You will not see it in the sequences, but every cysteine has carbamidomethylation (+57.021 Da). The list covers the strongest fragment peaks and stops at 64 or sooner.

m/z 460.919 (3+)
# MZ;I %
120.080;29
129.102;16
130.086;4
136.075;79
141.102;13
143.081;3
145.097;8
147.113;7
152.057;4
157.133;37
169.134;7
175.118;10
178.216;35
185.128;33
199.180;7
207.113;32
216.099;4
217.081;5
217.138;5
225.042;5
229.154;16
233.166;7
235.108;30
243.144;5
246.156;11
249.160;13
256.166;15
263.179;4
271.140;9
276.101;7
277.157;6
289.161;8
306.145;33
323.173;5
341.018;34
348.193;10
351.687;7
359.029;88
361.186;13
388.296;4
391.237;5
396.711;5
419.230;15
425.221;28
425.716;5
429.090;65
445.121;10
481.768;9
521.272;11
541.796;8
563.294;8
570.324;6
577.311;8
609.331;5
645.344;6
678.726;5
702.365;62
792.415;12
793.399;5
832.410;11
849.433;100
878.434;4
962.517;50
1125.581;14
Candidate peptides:
  IAAYLFK(gg)GNNR (0.98)
Modified residues: a diglycine remnant of ubiquitin on K7 | Monoisotopic mass: 1379.7310 Da | Cleavages seen: 7 of 10 | Source protein: Clathrin heavy chain 1 (CLTC, Q00610) | Location: 1510-1520 | Protein's organism: Homo sapiens | Precursor neutral mass: 1379.735 Da | Order not fixed by the main ion series: I1-A2, K7-N9
Peaks accounted for: imm(F) (120.080), imm(Y) (136.075), internal AA (143.081), a2+ (157.133), y1+ (175.118), b2+ (185.128), internal AY-CO (207.113), internal AY (235.108), internal YL-CO (249.160), b3+ (256.166), internal YL (277.157), y2+ (289.161), internal AAY (306.145), internal AYL (348.193), y5++ (351.687), a4+ (391.237), b4+ (419.230), y6++ (425.221), y8++ (563.294), y5+ (702.365), y6-NH3+ (832.410), y6+ (849.433), y7+ (962.517), y8+ (1125.581)

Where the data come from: Derived from Homo sapiens. Recorded for this sample: strain: HEK293T; material: cells; genotype: mysterin wild type overexpression; extract: K-ε-GG ubiquitin remnant peptide enrichment. Digestion enzyme: trypsin. Mass spectrometer Orbitrap Fusion Lumos, fragmentation HCD.